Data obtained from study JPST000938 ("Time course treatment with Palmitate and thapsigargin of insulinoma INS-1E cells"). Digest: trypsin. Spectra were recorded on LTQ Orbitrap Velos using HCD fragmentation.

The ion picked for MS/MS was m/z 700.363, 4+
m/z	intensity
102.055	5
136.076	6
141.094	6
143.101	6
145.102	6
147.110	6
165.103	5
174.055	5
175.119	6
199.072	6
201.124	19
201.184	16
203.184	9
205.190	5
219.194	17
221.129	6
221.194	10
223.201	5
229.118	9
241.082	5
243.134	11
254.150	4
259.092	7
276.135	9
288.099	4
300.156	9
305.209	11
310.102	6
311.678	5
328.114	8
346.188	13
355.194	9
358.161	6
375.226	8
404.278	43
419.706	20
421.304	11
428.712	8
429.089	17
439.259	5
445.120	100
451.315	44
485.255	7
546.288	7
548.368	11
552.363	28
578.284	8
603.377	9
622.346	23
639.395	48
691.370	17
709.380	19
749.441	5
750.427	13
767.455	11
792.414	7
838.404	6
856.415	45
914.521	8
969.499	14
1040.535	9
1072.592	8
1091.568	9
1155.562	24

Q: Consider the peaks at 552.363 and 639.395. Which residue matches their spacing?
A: Measured gap 87.032 versus residue mass 87.032: a match to serine (S).

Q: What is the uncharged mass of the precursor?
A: Computed: 2797.423 Da. Method: (m/z − 1.00728) × 4.

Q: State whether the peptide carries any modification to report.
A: Yes, specifically an iTRAQ 8-plex tag on the N-terminus, dioxidation on W2, oxidation on M4 and an iTRAQ 8-plex tag on K19.

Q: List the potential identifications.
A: [+304.2054]-VW[+31.9898]SM[+15.9949]LADLEESLGTFQSTK[+304.2054] - 90%

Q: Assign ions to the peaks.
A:
102.06: E immonium
201.12: internal SL
229.12: internal DL
241.08: internal EE-H2O
243.13: internal LE
259.09: internal EE
276.14: internal FQ
300.16: internal LAD
305.21: tag ion
358.16: internal DLE
375.23: y4-H2O 2+
404.28: b1
451.32: y1
552.36: y2
622.35: b2
639.40: y3
691.37: b3-H2O
709.38: b3
749.44: y4-H2O
750.43: y4-NH3
767.46: y4
792.41: b4-CH4SO
838.40: b4-H2O
856.42: b4
914.52: y5
969.50: b5
1040.54: b6
1072.59: y7
1091.57: b7-CH4SO
1155.56: b7

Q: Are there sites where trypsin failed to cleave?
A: No, none.